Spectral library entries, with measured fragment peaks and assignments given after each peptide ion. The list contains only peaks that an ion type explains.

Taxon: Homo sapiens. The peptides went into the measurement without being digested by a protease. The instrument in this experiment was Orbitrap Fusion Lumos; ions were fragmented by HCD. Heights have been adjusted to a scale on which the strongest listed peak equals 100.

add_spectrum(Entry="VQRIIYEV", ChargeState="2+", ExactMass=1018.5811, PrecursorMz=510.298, Mz=[118.086, 136.076, 211.108, 228.134, 229.118, 247.129, 249.161, 265.118, 293.113, 305.705, 384.235, 387.237, 392.181, 410.192, 469.325, 480.293, 497.319, 582.408, 610.404, 745.472, 773.467, 792.460, 874.514, 902.510, 920.522], RelativeIntensity=[28, 49, 5, 6, 57, 6, 6, 17, 29, 6, 16, 3, 5, 5, 7, 3, 23, 27, 93, 30, 99, 16, 26, 100, 12], ion=["y1", "Y immonium", "b2-NH3", "b2", "y2-H2O", "y2", "b4++", "int(YE-CO)", "int(YE)", "b5++", "b3", "b6++", "y3-H2O", "y3", "a4", "b4-NH3", "b4", "a5", "b5", "a6", "b6", "y6", "a7", "b7", "y7"])
ID confidence: near certain, 99%

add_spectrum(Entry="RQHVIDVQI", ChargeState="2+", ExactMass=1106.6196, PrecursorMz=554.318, Mz=[110.071, 132.102, 187.108, 201.124, 215.103, 228.134, 229.118, 242.150, 243.134, 260.160, 261.150, 317.692, 328.186, 342.202, 343.161, 375.206, 422.226, 424.741, 456.245, 480.258, 488.770, 493.299, 521.294, 545.802, 606.383, 634.379, 732.386, 749.406, 820.477, 848.474, 948.536, 976.533], RelativeIntensity=[6, 5, 11, 9, 8, 10, 5, 26, 24, 10, 9, 7, 4, 3, 3, 100, 13, 30, 3, 4, 22, 4, 21, 4, 6, 26, 3, 86, 4, 60, 3, 12], ion=["H immonium", "y1", "int(DV-CO)", "int(ID-CO)", "int(DV)", "int(VQ)", "int(ID)", "y2-H2O", "y2-NH3", "y2", "b4++", "b5++", "int(VID)", "y3-NH3", "int(DVQ)", "b6++", "b3", "b7++", "y4-H2O", "b8-NH3++", "b8++", "a4", "b4", "p-NH3++", "a5", "b5", "b6-NH3", "b6", "a7", "b7", "a8", "b8"])
ID confidence: near certain, 99%

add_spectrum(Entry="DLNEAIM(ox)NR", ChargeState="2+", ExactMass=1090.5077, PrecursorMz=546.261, Mz=[175.119, 201.123, 216.098, 226.082, 228.134, 229.118, 244.093, 289.162, 315.130, 325.150, 343.161, 372.199, 432.206, 436.197, 444.209, 472.204, 485.283, 526.211, 543.242, 549.282, 556.321, 620.319, 685.363, 731.350, 749.362, 799.406, 846.378, 863.404], RelativeIntensity=[5, 100, 8, 6, 4, 26, 19, 8, 9, 3, 12, 6, 3, 33, 3, 9, 15, 5, 4, 49, 24, 66, 14, 4, 38, 32, 19, 56], ion=["y1", "a2", "int(NE-CO)", "int(NE-H2O)", "int(LN)", "b2", "int(NE)", "y2", "int(NEA)", "b3-H2O", "b3", "y3-CH4SO", "y7++", "y3", "a4", "b4", "y4-CH4SO", "b5-NH3", "b5", "y4", "y5-CH4SO", "y5", "y6-CH4SO", "y6-H2O", "y6", "y7-CH4SO", "y7-NH3", "y7"])
ID confidence: near certain, 99%